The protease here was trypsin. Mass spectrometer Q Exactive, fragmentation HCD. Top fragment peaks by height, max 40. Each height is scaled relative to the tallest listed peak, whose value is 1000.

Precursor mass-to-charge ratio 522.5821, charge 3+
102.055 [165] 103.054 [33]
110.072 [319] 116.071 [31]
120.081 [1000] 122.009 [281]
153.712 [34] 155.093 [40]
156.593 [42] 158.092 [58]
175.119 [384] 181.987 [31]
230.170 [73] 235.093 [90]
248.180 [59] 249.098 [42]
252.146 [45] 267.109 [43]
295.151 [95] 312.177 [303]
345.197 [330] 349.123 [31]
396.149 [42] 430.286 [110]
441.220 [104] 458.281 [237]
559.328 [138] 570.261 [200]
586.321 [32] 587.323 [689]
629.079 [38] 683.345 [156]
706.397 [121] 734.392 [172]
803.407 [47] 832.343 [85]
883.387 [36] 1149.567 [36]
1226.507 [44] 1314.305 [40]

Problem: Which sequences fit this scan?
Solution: [+229.1629]-DLEFC[+45.9877]LEEHR - 0.99

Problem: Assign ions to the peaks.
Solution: 175.119 -> y1 +R, 312.177 -> y2 +H, 156.593 -> y2++, 441.220 -> y3 +E, 570.261 -> y4 +E, 683.345 -> y5 +L, 832.343 -> y6 +C[+45.9877], 345.197 -> b1 +[+229.1629]-D, 458.281 -> b2 +L, 587.323 -> b3 +E, 734.392 -> b4 +F, 883.387 -> b5 +C[+45.9877], 158.092 -> y1-NH3, 295.151 -> y2-NH3, 430.286 -> a2, 559.328 -> a3, 706.397 -> a4, 249.098 -> internal EH-H2O, 267.109 -> internal EH, 396.149 -> internal EEH, 102.055 -> imm. E, 110.072 -> imm. H, 120.081 -> imm. F, 230.170 -> cleaved tag

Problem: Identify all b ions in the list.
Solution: b1, b2, b3, b4 and b5.

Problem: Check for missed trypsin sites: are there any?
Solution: The peptide contains none.

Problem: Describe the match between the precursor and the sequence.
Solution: The calculated m/z is 522.5812, so the error is +1.8 ppm.